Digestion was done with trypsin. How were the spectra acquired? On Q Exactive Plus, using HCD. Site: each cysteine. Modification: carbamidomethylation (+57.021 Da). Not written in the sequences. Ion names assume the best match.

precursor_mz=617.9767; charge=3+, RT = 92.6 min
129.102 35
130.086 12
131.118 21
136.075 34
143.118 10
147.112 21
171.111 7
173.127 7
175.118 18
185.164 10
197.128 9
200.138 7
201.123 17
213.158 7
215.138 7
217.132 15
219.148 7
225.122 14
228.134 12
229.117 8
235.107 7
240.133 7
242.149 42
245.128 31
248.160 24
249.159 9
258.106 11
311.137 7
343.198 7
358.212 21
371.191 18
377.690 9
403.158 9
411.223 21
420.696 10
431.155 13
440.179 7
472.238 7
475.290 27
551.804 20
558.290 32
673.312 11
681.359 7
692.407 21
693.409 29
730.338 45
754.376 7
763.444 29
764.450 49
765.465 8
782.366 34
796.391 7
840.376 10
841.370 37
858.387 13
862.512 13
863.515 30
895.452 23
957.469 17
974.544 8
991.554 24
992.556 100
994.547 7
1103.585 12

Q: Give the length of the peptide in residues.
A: The peptide has 15 residues.

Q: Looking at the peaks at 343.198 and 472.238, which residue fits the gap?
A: The step is 129.040; glutamate (E) has residue mass 129.043 and matches it.

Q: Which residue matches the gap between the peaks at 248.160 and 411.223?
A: The peaks are 163.063 apart, matching tyrosine (Y) with residue mass 163.063.

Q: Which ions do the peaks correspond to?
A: y1 +K 147.112, y2 +T 248.160, y3 +Y 411.223, y4 +F 558.290, y5 +D 673.312, y6 +G 730.338, y7 +Q 858.387, y8 +V 957.469, b3 +VDK 343.198, b4 +E 472.238, b6 +FY 782.366, b7 +I 895.452, y1-H2O 129.102, y1-NH3 130.086, y7-H2O 840.376, y7-NH3 841.370, y7-H2O++ 420.696, a6 754.376, internal EFY 440.179, Y immonium 136.075

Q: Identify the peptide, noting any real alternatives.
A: VDKEFYIVQGDFYTK (prob. 99%)
Apparently also in the isolation window: IQEVAGSLIFR (2+, m/z 616.85): y1 175.118, b2 242.149, b3 371.191, y6 692.407, y7 763.444, y8 862.512, y9 991.554